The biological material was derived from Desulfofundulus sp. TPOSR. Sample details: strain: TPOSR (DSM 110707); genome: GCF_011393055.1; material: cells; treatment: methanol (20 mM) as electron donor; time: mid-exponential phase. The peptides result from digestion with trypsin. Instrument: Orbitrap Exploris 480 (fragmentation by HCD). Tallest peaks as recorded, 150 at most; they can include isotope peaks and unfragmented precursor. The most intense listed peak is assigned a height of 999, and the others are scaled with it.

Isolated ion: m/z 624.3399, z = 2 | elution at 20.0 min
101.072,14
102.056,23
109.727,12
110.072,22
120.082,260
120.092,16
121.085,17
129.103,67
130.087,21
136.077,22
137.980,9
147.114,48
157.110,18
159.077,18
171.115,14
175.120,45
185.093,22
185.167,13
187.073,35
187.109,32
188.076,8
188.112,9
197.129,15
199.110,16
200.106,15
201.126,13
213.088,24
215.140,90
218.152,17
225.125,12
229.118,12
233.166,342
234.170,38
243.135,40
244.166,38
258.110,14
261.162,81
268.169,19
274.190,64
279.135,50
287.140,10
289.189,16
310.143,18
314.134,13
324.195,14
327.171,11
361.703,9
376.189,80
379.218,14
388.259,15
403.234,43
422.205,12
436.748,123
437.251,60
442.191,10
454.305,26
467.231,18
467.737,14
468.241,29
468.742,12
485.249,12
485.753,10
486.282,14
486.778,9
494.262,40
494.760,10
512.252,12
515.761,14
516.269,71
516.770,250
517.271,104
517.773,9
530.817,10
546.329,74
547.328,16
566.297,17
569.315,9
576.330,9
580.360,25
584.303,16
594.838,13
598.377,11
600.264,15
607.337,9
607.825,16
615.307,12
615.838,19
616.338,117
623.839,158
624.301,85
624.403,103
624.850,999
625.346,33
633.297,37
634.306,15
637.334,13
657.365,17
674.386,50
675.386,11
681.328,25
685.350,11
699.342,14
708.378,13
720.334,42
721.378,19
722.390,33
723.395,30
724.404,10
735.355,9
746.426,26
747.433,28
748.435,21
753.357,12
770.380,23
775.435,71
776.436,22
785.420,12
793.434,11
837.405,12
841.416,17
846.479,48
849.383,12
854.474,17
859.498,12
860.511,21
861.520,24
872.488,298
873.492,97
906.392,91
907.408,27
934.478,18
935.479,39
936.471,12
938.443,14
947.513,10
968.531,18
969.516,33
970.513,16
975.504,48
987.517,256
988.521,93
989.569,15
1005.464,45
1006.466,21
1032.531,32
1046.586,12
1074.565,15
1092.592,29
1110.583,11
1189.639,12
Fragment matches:
y1 +K: 147.114
y2 +A: 218.152
y3 +A: 289.189
y4 +V: 388.259
y6 +GT: 546.329
y7 +Q: 674.386
y8 +T: 775.435
y9 +P: 872.488
y9++: 436.748
y10 +D: 987.517
y10++: 494.262
b2 +FI: 261.162
b3 +D: 376.189
y1-H2O: 129.103
y1-NH3: 130.087
y2-NH3: 201.126
y7-NH3: 657.365
y8-H2O++: 379.218
y9-H2O: 854.474
a2: 233.166
internal GT: 159.077
internal VA: 171.115
internal DP-CO: 185.093
internal PT: 199.110
internal DP: 213.088
internal ID: 229.118
internal DPT: 314.134
internal PTQ: 327.171
imm Q: 101.072
imm F: 120.082
imm F isotope: 121.085
a2 isotope: 234.170
y9++ isotope: 437.251
y10++ isotope: 494.760
y6 isotope: 547.328
y7 isotope: 675.386
y8 isotope: 776.436
y9 isotope: 873.492
y10 isotope: 988.521
Likeliest peptide: FIDPTQGTVAAK
Conf.: near certain
Modifications: none
Formula: C56H90N14O18
Mass error: +7.6 ppm
Matched intensity: 37%
Backbone bonds with an ion: 9 of 11
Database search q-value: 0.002
Measured neutral mass: 1246.665 Da
Specificity: one end was not made by the enzyme
Stretches of unproven order: F1-I2, G7-T8